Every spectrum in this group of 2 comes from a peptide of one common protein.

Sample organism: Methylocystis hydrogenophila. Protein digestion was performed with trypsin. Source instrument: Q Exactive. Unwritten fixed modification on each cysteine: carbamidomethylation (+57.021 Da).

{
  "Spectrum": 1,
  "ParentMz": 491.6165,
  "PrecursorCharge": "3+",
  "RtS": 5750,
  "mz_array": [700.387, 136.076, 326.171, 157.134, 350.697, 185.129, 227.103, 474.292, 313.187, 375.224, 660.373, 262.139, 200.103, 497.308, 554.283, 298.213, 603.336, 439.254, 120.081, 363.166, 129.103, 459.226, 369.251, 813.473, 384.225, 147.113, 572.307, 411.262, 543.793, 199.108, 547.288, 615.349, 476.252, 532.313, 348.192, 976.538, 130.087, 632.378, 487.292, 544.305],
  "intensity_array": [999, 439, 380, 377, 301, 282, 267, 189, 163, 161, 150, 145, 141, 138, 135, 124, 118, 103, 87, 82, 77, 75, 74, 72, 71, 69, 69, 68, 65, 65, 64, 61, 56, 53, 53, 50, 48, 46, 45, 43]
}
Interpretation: ALLAQYLPEVIDK
Probability: 99%
Runners-up: -
Assignments: 700.387 = y(6) | 136.076 = imm. Y | 326.171 = internal PEV | 157.134 = a(2) | 350.697 = y(6)^2+ | 185.129 = b(2) | 227.103 = internal PE | 474.292 = y(4) | 313.187 = internal LAQ | 375.224 = y(3) | 660.373 = b(6) | 262.139 = y(2) | 200.103 = internal AQ | 497.308 = b(5) | 554.283 = internal PEVID | 298.213 = b(3) | 603.336 = y(5) | 439.254 = internal LPEV | 363.166 = internal AQY | 129.103 = y(1)-H2O | 369.251 = b(4) | 813.473 = y(7) | 147.113 = y(1) | 543.793 = y(9)-H2O^2+ | 199.108 = internal PE-CO | 476.252 = internal LAQY | 976.538 = y(8) | 130.087 = y(1)-NH3 | 632.378 = a(6)

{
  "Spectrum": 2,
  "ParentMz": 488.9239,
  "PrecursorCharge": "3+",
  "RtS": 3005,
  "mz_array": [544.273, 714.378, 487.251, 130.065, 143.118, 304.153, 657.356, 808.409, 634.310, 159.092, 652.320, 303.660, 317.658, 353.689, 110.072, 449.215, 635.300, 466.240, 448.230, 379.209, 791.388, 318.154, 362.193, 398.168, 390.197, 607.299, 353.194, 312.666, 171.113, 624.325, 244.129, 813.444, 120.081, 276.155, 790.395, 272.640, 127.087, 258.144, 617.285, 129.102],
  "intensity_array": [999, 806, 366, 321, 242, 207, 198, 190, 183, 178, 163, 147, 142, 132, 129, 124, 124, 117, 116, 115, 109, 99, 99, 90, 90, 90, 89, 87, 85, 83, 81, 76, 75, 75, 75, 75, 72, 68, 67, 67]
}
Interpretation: QIHSWVGLGPNEK
Probability: 99%
Runners-up: -
Assignments: 544.273 = y(5) | 714.378 = y(7) | 487.251 = y(4) | 143.118 = internal GL-CO | 657.356 = y(6) | 808.409 = b(7) | 634.310 = b(5)-H2O | 159.092 = imm. W | 652.320 = b(5) | 317.658 = b(5)-H2O^2+ | 110.072 = imm. H | 449.215 = b(4)-NH3 | 635.300 = b(5)-NH3 | 466.240 = b(4) | 448.230 = b(4)-H2O | 379.209 = b(3) | 791.388 = b(7)-NH3 | 318.154 = b(5)-NH3^2+ | 398.168 = internal GPNE | 390.197 = y(3) | 171.113 = internal GL | 624.325 = a(5) | 244.129 = y(4)^2+ | 813.444 = y(8) | 276.155 = y(2) | 790.395 = b(7)-H2O | 272.640 = y(5)^2+ | 258.144 = y(2)-H2O | 129.102 = y(1)-H2O

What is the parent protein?
DUF937 domain-containing protein (EHO51_15195, A0A3G8M9T5, Methylocystis rosea).

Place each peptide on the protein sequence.
QIHSWVGLGPNEK (45-57), ALLAQYLPEVIDK (88-100).

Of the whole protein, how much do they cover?
23% coverage, from 26 of 114 residues.